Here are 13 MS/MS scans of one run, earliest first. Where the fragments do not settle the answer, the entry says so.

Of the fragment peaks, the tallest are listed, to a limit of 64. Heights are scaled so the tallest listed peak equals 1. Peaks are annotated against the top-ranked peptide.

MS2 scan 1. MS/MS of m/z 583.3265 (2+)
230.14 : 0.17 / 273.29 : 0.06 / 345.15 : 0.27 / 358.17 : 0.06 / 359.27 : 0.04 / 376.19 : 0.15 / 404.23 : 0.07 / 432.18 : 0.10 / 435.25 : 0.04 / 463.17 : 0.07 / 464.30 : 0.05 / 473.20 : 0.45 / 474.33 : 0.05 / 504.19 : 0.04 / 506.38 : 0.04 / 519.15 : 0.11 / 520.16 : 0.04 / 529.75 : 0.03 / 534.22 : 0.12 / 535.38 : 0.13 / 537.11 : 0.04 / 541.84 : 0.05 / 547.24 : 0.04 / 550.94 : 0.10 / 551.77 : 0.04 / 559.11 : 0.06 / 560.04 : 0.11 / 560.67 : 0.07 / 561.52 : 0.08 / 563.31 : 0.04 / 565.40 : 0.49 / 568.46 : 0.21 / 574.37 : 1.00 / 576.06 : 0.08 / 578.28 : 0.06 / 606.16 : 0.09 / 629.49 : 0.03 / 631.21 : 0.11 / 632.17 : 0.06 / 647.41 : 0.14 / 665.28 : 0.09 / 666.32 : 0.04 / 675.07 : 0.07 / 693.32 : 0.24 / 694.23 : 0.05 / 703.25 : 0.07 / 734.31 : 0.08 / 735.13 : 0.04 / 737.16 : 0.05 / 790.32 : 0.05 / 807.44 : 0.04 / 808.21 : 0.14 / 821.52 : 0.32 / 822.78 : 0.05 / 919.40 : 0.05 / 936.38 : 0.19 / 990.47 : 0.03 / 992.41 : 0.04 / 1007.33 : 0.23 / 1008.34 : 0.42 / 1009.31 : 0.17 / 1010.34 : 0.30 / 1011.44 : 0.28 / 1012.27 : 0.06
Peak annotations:
376.19 y1 +K[TMT6plex]
473.20 y2 +P
647.41 y4 +SS
734.31 y5 +S
821.52 y6 +S
345.15 b1 +[TMT6plex]-D
432.18 b2 +S
519.15 b3 +S
606.16 b4 +S
693.32 b5 +S
790.32 b6 +P
358.17 y1-H2O
404.23 a2
578.28 a4
665.28 a5
574.37 parent-H2O++
474.33 y2 isotope
520.16 b3 isotope
694.23 b5 isotope
735.13 y5 isotope
Proposed sequence: [TMT6plex]-DSSSSPK[TMT6plex] 99%
Monoisotopic mass: 1164.6392 Da
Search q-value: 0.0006

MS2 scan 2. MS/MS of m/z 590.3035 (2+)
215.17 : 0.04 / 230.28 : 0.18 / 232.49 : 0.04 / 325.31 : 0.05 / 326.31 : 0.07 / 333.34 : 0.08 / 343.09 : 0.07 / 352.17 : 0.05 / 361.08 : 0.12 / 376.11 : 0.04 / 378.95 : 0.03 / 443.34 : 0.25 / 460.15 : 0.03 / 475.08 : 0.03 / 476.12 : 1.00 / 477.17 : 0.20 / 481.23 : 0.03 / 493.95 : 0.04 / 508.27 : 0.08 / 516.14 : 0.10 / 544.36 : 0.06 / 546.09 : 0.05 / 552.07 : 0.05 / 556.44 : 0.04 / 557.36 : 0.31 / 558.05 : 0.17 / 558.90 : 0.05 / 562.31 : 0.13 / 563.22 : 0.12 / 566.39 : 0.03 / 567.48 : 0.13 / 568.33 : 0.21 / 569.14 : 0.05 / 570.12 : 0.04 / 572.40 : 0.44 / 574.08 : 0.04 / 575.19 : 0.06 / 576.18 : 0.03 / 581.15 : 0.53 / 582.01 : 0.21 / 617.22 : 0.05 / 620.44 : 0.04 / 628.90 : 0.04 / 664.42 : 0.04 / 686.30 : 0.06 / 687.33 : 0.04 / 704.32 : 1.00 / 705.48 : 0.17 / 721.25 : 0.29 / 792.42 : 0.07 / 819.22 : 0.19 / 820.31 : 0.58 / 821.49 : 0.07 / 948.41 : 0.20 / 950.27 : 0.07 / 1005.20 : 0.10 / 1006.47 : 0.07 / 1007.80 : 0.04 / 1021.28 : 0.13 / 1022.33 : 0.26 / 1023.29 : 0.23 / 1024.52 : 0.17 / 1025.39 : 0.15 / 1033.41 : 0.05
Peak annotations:
230.28 y4++
516.14 y5 +G
617.22 y6 +T
704.32 y7 +S
819.22 y8 +D
361.08 b1 +[TMT6plex]-M
476.12 b2 +D
563.22 b3 +S
721.25 b5 +TG
820.31 b6 +V
948.41 b7 +Q
343.09 y3-NH3
686.30 y7-H2O
581.15 parent-H2O++
477.17 b2 isotope
705.48 y7 isotope
821.49 b6 isotope
Proposed sequence: [TMT6plex]-MDSTGVQGR 99%
Monoisotopic mass: 1178.5917 Da
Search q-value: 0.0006

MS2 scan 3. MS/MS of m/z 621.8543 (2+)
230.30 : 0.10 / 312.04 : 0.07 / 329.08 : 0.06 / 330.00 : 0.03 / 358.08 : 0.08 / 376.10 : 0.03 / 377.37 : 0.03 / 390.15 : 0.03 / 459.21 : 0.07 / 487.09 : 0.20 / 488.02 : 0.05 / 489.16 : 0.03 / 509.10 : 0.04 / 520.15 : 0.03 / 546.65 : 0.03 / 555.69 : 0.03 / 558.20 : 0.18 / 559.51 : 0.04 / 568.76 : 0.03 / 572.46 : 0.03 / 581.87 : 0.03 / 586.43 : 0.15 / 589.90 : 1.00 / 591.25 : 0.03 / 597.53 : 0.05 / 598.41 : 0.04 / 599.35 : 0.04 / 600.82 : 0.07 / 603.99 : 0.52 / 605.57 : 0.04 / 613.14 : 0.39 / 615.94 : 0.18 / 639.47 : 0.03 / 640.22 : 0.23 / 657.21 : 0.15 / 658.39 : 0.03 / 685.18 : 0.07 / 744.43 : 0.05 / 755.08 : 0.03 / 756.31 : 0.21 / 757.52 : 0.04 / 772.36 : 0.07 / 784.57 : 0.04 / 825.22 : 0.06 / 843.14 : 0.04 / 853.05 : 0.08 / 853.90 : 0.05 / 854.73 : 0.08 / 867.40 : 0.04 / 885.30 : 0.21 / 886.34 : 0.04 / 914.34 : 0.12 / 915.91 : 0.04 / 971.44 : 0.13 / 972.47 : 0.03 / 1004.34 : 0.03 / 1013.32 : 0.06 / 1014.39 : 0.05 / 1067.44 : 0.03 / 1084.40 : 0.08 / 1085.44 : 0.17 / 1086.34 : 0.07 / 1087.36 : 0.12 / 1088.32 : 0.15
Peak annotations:
329.08 y3 +GPR
657.21 y7
756.31 y8 +V
885.30 y9 +E
358.08 b1 +[TMT6plex]-Q
487.09 b2 +E
685.18 b4 +VV
772.36 b5 +S
914.34 b7 +AA
971.44 b8 +G
312.04 y3-NH3
640.22 y7-NH3
867.40 y9-H2O
459.21 a2
558.20 y6 or a3
613.14 parent-H2O++
488.02 b2 isotope
658.39 y7 isotope
972.47 b8 isotope
Proposed sequence: [TMT6plex]-QEVVSAAGPR 99%
Monoisotopic mass: 1241.6931 Da
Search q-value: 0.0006
Protein match: Inactive rhomboid protein 1 (Rhbdf1, Q6PIX5)
Location: 343-352

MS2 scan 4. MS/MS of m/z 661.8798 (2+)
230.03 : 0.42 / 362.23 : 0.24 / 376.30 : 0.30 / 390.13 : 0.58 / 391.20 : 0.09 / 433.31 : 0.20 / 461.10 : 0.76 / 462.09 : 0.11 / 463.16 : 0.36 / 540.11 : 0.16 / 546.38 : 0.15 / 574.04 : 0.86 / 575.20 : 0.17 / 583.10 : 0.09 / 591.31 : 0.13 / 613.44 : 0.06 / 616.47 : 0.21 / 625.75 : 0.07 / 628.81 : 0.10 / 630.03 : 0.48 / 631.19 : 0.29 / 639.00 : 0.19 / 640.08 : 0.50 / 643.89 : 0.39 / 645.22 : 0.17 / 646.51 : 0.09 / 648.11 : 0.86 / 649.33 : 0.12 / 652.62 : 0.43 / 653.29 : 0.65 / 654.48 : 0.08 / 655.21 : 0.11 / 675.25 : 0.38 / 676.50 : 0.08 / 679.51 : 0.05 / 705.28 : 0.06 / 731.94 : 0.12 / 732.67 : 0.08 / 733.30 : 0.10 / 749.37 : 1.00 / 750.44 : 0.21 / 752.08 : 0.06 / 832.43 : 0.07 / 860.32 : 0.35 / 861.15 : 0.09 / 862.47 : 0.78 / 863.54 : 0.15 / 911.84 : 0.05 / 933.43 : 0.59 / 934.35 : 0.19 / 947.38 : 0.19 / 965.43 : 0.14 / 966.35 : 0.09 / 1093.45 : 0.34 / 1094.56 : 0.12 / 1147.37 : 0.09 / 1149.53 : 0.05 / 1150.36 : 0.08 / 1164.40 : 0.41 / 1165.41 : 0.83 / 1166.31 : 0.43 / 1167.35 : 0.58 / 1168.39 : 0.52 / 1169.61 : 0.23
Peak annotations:
376.30 y1 +K[TMT6plex]
463.16 y2 +S
591.31 y3 +Q
648.11 y4 +G
749.37 y5 +T
862.47 y6 +L
933.43 y7 +A
390.13 b1 +[TMT6plex]-C[Carbamidomethyl]
461.10 b2 +A
574.04 b3 +L
675.25 b4 +T
860.32 b6 +GQ
947.38 b7 +S
362.23 a1
433.31 a2
546.38 a3
832.43 a6
652.62 parent-H2O++
391.20 b1 isotope
462.09 b2 isotope
575.20 b3 isotope
750.44 y5 isotope
861.15 b6 isotope
863.54 y6 isotope
934.35 y7 isotope
Proposed sequence: [TMT6plex]-C[Carbamidomethyl]ALTGQSK[TMT6plex] 99%
Monoisotopic mass: 1321.7430 Da
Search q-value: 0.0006

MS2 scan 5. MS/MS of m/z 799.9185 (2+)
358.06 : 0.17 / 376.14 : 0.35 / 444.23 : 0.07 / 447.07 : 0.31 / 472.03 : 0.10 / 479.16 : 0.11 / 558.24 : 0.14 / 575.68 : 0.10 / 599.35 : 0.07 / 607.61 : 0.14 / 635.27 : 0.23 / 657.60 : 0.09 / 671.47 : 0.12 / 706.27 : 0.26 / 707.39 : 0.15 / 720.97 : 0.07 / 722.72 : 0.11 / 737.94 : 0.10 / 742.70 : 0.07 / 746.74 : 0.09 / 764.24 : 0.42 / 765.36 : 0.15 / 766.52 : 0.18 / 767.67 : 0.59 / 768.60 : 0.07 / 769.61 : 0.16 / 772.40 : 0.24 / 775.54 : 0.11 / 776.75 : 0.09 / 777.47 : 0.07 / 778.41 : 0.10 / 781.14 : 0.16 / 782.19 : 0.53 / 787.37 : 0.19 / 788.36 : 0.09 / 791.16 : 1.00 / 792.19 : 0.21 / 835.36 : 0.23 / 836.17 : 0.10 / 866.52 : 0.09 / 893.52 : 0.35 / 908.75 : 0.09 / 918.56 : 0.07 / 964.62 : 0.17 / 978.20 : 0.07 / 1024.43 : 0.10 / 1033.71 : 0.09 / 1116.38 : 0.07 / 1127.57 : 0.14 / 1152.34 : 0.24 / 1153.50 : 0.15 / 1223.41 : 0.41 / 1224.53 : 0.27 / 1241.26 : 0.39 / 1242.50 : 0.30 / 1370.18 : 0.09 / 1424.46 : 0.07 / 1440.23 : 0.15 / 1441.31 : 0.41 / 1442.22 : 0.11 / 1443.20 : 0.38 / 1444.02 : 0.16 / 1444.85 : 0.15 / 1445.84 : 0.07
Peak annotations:
376.14 y1 +K[TMT6plex]
447.07 y2 +A
706.27 y4 +MQ
835.36 y5 +E
1127.57 y7 +YE
358.06 b1 +[TMT6plex]-Q
472.03 b2 +N
635.27 b3 +Y
764.24 b4 +E
1024.43 b6 +EM
1152.34 b7 +Q
1223.41 b8 +A
558.24 y3-NH3
444.23 a2
791.16 parent-H2O++
707.39 y4 isotope
765.36 b4 isotope
836.17 y5 isotope
1153.50 b7 isotope
1224.53 b8 isotope
Proposed sequence: [TMT6plex]-QNYEEMQAK[TMT6plex] 99%
Monoisotopic mass: 1597.8176 Da
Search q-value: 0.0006

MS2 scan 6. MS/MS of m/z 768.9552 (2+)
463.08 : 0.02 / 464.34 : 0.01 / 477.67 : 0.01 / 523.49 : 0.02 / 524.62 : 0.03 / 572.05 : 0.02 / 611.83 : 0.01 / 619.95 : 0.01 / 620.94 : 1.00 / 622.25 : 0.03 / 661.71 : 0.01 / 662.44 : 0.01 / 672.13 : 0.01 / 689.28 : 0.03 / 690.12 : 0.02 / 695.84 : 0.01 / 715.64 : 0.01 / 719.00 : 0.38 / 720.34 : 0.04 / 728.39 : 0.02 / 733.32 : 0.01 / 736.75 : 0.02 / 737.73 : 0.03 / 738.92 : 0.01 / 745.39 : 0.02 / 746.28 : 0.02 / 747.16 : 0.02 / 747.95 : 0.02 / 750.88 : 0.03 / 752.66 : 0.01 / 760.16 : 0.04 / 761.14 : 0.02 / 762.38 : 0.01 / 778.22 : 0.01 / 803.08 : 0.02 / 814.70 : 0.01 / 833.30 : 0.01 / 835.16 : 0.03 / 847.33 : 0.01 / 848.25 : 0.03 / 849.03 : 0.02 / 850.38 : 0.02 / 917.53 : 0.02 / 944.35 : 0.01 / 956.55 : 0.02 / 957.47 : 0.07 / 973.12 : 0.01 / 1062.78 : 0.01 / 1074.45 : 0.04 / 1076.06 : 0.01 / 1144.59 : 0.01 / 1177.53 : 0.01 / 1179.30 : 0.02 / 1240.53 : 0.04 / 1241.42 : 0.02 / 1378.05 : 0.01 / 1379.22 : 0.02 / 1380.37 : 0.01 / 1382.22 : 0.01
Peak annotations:
689.28 y4
620.94 b3 +[TMT6plex]-EDF
848.25 b5 +LN
1074.45 b7 +LI
Proposed sequence: [TMT6plex]-EDFLNLISK[TMT6plex] 65%

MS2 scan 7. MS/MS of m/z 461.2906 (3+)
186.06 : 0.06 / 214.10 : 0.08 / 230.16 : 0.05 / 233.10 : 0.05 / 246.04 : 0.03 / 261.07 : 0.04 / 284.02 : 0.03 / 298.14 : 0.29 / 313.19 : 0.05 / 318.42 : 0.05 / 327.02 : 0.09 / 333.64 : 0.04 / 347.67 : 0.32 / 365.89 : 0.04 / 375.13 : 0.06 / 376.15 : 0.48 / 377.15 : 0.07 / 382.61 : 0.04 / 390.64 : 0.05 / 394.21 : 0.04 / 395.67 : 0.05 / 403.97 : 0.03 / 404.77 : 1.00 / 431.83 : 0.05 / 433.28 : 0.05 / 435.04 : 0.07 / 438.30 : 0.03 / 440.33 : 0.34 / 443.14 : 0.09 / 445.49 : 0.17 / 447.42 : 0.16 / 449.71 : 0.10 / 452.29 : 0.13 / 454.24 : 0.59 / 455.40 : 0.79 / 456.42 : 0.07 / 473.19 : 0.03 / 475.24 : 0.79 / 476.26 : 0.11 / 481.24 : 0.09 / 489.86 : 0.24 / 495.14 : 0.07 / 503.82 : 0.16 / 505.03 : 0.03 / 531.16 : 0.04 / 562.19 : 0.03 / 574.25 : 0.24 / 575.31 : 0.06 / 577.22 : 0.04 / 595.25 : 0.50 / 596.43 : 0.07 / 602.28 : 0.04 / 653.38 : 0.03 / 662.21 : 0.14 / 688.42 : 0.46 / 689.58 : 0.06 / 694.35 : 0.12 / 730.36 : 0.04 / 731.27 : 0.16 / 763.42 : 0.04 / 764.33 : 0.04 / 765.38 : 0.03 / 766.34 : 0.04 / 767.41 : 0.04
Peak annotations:
376.15 y1 +K[TMT6plex]
475.24 y2 +V
574.25 y3 +V
688.42 y4 +N
394.21 y5++ +V
595.25 b3 +[TMT6plex]-LDH
298.14 b3++
694.35 b4 +V
347.67 b4++
404.77 b5++ +N
454.24 b6++ +V
503.82 b7++ +V
577.22 b3-H2O
455.40 parent-H2O+++
377.15 y1 isotope
476.26 y2 isotope
575.31 y3 isotope
596.43 b3 isotope
689.58 y4 isotope
Proposed sequence: [TMT6plex]-LDHVNVVK[TMT6plex] 98%
Monoisotopic mass: 1380.8495 Da
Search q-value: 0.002

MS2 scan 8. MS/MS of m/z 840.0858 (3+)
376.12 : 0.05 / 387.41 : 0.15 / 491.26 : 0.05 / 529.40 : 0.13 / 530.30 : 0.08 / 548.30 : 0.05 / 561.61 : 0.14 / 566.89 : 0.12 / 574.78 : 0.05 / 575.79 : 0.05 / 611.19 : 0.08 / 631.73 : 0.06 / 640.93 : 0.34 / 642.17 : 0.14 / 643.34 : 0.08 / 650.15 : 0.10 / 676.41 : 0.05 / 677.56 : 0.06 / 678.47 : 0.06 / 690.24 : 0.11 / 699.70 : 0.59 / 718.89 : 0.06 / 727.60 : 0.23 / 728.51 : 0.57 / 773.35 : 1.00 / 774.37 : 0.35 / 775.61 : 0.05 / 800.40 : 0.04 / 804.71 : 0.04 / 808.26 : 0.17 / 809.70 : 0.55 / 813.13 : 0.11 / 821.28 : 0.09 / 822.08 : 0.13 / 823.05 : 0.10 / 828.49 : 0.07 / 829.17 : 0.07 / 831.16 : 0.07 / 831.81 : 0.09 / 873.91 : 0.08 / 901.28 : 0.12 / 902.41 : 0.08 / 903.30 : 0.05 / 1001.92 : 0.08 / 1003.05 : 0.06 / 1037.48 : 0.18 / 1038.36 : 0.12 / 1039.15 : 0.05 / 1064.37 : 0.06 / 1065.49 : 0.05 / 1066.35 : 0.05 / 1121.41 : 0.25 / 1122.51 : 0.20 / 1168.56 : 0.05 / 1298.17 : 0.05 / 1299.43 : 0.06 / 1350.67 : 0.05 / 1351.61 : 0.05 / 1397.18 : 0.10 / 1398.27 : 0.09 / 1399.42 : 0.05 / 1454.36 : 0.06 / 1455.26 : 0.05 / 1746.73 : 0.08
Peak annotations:
376.12 y1 +K[TMT6plex]
491.26 y2 +D
548.30 y3 +G
773.35 y5 +PQ
387.41 y5++
901.28 y6 +Q
1064.37 y7 +Y
1121.41 y8 +G
611.19 y9++ +V
1351.61 y10 +M
821.28 b5
1066.35 b8 +SGT
650.15 b10++ +TM
699.70 b11++ +V
1454.36 b12 +G
727.60 b12++
809.70 b13++ +Y
640.93 b10-H2O++
690.24 b11-H2O++
800.40 b13-H2O++
774.37 y5 isotope
902.41 y6 isotope
1065.49 y7 isotope
1122.51 y8 isotope
1455.26 b12 isotope
Proposed sequence: [TMT6plex]-ALM[Oxidation]MESGTTMVGYQPQGDK[TMT6plex] 70% / [TMT6plex]-ALMM[Oxidation]ESGTTMVGYQPQGDK[TMT6plex] 25%
The site of the modification is ambiguous.

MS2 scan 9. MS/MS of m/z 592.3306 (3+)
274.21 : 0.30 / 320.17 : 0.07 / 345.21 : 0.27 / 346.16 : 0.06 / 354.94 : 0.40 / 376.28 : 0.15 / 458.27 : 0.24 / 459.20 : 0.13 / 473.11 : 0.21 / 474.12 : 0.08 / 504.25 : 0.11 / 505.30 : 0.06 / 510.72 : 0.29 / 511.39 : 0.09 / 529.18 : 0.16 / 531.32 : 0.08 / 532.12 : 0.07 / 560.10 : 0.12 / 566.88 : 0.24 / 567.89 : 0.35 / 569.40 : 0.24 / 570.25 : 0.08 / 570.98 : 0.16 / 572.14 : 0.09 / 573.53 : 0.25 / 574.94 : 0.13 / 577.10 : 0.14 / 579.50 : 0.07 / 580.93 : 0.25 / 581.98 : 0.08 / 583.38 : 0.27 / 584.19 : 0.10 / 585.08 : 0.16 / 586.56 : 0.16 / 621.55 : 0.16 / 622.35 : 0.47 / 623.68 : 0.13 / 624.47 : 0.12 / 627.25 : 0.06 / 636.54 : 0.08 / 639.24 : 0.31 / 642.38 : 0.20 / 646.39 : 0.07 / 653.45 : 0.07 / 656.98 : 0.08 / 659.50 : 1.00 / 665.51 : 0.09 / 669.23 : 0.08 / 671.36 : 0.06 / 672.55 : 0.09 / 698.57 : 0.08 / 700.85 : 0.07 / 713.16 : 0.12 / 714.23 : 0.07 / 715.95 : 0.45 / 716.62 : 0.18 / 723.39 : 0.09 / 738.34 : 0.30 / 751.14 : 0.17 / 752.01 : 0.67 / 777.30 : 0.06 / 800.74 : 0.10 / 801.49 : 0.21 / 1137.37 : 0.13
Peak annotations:
274.21 y2 +VR
345.21 y3 +A
458.27 y4 +L
529.18 y5 +A
642.38 y6 +L
646.39 b4
659.50 b11++
715.95 b12++ +L
531.32 a3
586.56 parent-H2O+++
Proposed sequence: [TMT6plex]-EISSTGEEALALAVR 90%
Monoisotopic mass: 1773.9675 Da
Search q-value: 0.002
Protein match: Nucleolar protein 6 (Nol6, Q8R5K4)
Location: 656-670

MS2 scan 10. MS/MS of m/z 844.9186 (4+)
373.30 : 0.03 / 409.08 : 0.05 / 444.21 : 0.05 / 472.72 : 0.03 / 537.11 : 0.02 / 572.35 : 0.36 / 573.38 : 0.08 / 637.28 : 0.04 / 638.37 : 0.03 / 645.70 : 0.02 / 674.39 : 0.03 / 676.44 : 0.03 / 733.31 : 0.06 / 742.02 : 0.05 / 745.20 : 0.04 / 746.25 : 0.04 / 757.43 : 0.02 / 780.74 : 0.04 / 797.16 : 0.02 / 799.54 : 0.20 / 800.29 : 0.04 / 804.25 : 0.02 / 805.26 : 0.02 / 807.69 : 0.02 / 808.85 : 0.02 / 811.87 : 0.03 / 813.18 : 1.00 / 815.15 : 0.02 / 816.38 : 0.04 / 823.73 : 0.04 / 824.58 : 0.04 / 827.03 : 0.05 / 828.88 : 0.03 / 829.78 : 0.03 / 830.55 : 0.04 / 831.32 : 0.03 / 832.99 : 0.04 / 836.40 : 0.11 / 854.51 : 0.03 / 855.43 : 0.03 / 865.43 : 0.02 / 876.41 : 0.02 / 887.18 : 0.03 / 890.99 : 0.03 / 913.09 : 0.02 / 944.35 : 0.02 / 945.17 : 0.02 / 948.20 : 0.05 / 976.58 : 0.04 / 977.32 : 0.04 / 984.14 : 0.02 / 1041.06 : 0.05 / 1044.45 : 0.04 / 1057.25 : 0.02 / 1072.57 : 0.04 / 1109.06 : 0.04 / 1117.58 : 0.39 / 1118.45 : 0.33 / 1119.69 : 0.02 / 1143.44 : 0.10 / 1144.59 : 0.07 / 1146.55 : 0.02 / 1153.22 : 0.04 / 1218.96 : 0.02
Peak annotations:
676.44 y6
733.31 y7 +G
799.54 y15++
976.58 y19++
1117.58 y22++ +PGQ
1153.22 y23++ +A
674.39 b4
816.38 b6 +AA
1072.57 b9 +AGQ
1143.44 b10 +A
572.35 b10++
Proposed sequence: [TMT6plex]-MAEIAAAGQAPGQGPEAPPIQDEGQGPGFEAR 90%
Monoisotopic mass: 3375.6357 Da
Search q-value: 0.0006
Protein match: Calmodulin-binding transcription activator 2 (Camta2, Q80Y50)
Location: 659-690

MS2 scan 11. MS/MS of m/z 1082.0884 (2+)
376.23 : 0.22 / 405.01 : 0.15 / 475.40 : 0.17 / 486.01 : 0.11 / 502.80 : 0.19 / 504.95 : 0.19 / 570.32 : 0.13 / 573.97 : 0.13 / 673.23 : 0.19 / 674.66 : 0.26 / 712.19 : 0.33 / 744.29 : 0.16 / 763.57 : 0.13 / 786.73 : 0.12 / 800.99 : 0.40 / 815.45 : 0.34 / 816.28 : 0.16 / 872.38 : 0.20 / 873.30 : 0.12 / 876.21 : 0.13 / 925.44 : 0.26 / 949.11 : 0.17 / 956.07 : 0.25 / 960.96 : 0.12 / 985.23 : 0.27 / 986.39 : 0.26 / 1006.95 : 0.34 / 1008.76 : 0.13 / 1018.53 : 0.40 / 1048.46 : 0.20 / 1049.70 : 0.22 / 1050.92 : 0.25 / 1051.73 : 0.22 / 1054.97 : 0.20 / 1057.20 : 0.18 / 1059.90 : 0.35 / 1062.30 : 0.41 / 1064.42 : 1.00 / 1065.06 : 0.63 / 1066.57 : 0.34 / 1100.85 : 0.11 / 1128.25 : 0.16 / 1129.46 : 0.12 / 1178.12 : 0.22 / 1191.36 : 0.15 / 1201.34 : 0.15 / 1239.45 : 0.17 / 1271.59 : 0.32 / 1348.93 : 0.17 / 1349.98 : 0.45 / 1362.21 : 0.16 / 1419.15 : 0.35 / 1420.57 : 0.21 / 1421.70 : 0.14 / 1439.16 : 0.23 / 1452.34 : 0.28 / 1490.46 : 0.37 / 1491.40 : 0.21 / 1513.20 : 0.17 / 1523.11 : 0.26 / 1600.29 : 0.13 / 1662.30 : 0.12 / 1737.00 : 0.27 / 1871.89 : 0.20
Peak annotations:
376.23 y1 +K[TMT6plex]
1018.53 y7
674.66 y10++ +GLC[Carbamidomethyl]
1490.46 y12 +AA
573.97 b4
673.23 b5 +V
744.29 b6 +A
815.45 b7 +A
985.23 b9 +GL
872.38 b8 or y5-H2O
816.28 b7 isotope
1491.40 y12 isotope
Proposed sequence: [TMT6plex]-GSEAVAAGLC[Carbamidomethyl]AGQC[Carbamidomethyl]ILK[TMT6plex] 98%
Monoisotopic mass: 2162.1593 Da
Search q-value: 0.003
Protein match: Phosphatidylinositol 3,4,5-trisphosphate-dependent Rac exchanger 1 protein (Prex1, Q69ZK0)
Location: 732-748

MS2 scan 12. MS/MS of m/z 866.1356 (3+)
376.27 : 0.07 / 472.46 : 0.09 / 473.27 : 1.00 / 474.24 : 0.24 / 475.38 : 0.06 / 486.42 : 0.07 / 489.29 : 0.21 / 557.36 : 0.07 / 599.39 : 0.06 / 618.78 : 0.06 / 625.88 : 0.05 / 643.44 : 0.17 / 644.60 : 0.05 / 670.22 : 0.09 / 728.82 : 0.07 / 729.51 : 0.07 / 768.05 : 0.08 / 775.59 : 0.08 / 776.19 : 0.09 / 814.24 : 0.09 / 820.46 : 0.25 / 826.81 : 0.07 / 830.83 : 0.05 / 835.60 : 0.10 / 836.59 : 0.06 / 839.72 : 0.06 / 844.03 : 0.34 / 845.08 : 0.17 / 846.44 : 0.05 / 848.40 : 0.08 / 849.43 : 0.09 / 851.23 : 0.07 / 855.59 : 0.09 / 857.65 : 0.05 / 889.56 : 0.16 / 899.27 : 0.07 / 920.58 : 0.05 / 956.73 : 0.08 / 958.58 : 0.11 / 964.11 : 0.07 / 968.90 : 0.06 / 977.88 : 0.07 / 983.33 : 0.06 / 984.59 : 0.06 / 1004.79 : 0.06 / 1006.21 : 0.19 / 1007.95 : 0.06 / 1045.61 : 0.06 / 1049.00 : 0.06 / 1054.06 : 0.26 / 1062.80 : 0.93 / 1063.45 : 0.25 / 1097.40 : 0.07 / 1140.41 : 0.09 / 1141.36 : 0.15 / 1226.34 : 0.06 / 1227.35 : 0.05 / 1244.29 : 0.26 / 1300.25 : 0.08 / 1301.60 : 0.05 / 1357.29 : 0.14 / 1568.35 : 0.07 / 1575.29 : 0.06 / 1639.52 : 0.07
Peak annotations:
376.27 y1 +K[TMT6plex]
473.27 y2 +P
643.44 y4 +GL
814.24 y7 +GGG
958.58 y9 +SG
728.82 y14++
964.11 y19++
1063.45 y22++ +GAA
599.39 b4
670.22 b5 +A
1140.41 b10
1300.25 b11 +C[Carbamidomethyl]
1357.29 b12 +G
920.58 b18++
1006.21 b21++ +GGG
1062.80 b22++ +L
474.24 y2 isotope
644.60 y4 isotope
Proposed sequence: [TMT6plex]-LQGAADLNGAC[Carbamidomethyl]GPLASGGGGGLPK[TMT6plex] 90%
Monoisotopic mass: 2595.3845 Da
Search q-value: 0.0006
Protein match: PR domain zinc finger protein 8 (Prdm8, Q8BZ97)
Location: 548-571

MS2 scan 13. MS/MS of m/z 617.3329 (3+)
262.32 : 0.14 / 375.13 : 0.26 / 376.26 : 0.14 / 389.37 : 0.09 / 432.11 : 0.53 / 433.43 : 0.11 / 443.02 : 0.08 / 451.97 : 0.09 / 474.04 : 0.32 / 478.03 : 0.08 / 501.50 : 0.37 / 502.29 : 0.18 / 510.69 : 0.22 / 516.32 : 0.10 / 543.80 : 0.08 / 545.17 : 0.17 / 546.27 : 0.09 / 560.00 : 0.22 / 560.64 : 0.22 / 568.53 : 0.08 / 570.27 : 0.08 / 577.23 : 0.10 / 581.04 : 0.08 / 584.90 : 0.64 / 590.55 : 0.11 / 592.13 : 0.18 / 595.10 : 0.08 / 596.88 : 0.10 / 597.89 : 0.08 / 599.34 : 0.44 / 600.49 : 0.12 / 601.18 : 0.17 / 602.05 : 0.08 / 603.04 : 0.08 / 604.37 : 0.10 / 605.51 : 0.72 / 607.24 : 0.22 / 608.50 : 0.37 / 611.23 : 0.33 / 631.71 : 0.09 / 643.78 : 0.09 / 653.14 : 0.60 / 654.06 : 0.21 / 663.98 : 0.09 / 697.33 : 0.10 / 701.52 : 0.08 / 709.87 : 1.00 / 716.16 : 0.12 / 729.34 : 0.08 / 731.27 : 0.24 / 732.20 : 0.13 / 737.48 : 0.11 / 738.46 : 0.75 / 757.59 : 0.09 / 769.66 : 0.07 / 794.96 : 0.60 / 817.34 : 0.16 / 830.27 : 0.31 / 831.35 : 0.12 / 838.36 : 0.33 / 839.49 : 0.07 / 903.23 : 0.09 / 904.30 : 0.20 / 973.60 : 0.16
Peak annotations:
375.13 y3 +ISR
432.11 y4 +G
545.17 y5 +I
731.27 y7 +DA
830.27 y8 +V
581.04 y12++
478.03 b2 +[TMT6plex]-TF
510.69 b8++
560.64 b9++ +V
653.14 b11++ +DA
709.87 b12++ +I
738.46 b13++ +G
794.96 b14++ +I
838.36 b15++ +S
729.34 b13-H2O++ or b5-H2O
611.23 parent-H2O+++
732.20 y7 isotope
831.35 y8 isotope
Proposed sequence: [TMT6plex]-TFPDGSSVVDAIGISR 99%
Monoisotopic mass: 1848.9784 Da
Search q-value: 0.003

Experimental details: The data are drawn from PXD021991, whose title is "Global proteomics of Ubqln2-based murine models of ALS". Organisms in this study: Homo sapiens and Mus musculus. Recorded for this sample: material: hippocampus; tmt channels: Ubqln2 knockout and wild type littermates mixed; method: TMT10-plex SPS-MS3, Orbitrap Fusion; fraction: 11. Peptides were produced with trypsin as the protease. Frag. method: CID. The fragment scans are low resolution (about ±0.5 m/z).